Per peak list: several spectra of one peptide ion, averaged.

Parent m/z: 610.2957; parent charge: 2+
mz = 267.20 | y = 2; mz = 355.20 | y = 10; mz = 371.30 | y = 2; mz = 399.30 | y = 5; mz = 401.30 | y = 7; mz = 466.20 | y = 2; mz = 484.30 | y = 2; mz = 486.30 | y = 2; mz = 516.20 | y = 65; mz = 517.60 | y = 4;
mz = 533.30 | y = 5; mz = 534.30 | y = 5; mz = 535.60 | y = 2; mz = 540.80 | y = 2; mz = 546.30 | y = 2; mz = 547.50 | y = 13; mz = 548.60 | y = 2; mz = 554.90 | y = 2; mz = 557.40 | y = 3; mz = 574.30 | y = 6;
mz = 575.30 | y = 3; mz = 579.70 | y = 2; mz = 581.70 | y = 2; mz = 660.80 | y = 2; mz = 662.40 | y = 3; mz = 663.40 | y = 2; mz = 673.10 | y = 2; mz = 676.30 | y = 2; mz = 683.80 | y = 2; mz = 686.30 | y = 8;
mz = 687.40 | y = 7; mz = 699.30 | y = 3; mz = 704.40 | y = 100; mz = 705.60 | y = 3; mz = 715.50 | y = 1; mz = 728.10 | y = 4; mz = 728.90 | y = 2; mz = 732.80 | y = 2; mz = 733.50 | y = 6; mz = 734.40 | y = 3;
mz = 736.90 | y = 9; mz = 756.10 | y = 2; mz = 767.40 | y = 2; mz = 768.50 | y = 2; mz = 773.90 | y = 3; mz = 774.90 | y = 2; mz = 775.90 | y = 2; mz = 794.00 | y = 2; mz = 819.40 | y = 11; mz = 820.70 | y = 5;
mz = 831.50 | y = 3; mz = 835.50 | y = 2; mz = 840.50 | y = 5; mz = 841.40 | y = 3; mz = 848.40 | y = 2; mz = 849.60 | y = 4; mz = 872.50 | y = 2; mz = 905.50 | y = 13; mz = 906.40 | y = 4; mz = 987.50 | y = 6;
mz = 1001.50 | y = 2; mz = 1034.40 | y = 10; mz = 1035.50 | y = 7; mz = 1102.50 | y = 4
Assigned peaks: 401.30 y4 | 516.20 y5 | 534.30 b4 | 704.40 b6 | 819.40 b7 | 987.50 b9 | 1102.50 b10 | 831.50 y8-H2O | 574.30 b5-NH3 | 575.30 b5-NH3 M+1 | 705.60 b6 M+1
Peptide: LQEYGIDPADV [confident, 99%]
Modifications: none
Monoisotopic mass: 1218.5768 Da
Bond coverage: 5 of 10
Protein match: Regulatory protein AtoC (atoC, Q06065)
Organism: Escherichia coli
Order not fixed by the main ion series: L1-Y4, G5-I6, P8-A9

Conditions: Organism of origin: Escherichia coli. Which fragmentation method? CID. Fragment m/z values are accurate only to about 0.5.